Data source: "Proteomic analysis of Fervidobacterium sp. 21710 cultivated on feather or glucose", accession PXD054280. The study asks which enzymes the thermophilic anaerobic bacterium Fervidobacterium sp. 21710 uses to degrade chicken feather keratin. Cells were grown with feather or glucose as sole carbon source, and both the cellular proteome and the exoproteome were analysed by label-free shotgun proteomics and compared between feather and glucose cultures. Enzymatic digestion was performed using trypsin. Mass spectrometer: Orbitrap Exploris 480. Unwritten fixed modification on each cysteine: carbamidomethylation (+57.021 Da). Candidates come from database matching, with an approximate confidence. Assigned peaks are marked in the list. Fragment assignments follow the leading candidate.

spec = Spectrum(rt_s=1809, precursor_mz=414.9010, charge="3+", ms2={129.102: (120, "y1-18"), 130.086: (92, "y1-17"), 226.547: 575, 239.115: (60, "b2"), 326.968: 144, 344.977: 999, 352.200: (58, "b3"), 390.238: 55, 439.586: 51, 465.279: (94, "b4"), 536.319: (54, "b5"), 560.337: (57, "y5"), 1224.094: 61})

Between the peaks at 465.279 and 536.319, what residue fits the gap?
The match is alanine (A): gap 71.040, residue mass 71.037.

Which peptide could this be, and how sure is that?
HTLLAM(+15.99)DGIKK 99%

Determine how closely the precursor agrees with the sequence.
Theory gives m/z 414.9007; the error is then +0.8 ppm.